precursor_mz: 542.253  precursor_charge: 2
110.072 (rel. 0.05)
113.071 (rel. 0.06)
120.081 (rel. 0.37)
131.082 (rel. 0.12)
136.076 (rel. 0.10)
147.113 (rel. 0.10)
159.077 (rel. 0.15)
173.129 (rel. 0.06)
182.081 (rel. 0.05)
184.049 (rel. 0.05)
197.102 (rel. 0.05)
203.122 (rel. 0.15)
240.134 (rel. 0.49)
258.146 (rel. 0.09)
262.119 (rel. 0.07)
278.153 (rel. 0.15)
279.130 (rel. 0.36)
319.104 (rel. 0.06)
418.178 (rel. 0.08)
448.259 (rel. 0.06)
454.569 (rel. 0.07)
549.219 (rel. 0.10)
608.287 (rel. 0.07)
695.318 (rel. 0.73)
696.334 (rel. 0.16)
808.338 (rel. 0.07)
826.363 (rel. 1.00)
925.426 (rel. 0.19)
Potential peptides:
1) GTVMSC[Carbamidomethyl]AVMK	0.99
Chemical formula: C43H78N12O14S3; Share of listed intensity explained: 65%; Bonds covered: 7 of 9; Protein match: RNA-binding protein 14 (RBM14, Q96PK6); Protein's organism: Homo sapiens; Peptide ends: one end was not made by the enzyme; Order not fixed by the main ion series: G1-T2, A7-V8
Assignments:
- a2, 131.082
- y1, 147.113
- b2, 159.077
- b3-H2O, 240.134
- b3, 258.146
- y2, 278.153
- int. SC[Carbamidomethyl]AV, 418.178
- y4, 448.259
- y5, 608.287
- y6, 695.318
- y7-H2O, 808.338
- y7, 826.363
- y8, 925.426

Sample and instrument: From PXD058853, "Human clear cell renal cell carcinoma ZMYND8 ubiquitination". The sample derives from Homo sapiens. Digestion of the proteins employed trypsin. Recorded on LTQ Orbitrap Elite. Fragments with a clear isotope pattern were recalculated as singly charged ions.